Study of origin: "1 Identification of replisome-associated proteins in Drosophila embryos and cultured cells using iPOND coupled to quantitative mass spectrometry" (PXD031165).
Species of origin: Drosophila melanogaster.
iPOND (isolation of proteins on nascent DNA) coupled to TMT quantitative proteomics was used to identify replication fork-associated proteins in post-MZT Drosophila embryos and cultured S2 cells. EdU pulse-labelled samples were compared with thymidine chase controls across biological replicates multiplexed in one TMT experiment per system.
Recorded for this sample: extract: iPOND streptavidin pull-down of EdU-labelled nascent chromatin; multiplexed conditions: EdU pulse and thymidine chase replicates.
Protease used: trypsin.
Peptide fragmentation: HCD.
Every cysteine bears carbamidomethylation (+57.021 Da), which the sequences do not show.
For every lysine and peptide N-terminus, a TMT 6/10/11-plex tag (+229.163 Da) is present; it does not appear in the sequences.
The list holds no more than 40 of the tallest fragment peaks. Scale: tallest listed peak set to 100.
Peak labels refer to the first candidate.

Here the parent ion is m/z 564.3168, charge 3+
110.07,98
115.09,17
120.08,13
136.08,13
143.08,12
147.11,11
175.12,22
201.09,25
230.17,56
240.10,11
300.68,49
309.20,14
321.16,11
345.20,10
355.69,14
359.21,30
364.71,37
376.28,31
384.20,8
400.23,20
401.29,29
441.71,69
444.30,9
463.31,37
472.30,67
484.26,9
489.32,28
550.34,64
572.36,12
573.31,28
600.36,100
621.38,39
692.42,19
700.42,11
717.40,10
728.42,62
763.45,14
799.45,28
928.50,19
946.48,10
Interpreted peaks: 115.09 (int AA-CO), 143.08 (int AA), 201.09 (int AE), 230.17 (intact tag), 359.21 (b(1)+), 376.28 (y(1)+), 444.30 (a(2)+), 463.31 (y(2)+), 472.30 (b(2)+), 550.34 (y(3)+), 572.36 (a(3)+), 600.36 (b(3)+), 621.38 (y(4)+), 692.42 (y(5)+), 700.42 (a(4)+), 728.42 (b(4)+), 763.45 (y(6)+), 799.45 (b(5)+), 928.50 (b(6)+)
Putative peptide: ELQQAEAAASSK - firm, 99%
Molecular formula: C66[13C]8H125N17[15N]2O25
Calculated mass: 1689.9303 Da
Intensity explained: 56%
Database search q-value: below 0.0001
Species: Drosophila melanogaster
Residues whose order the peaks leave open: none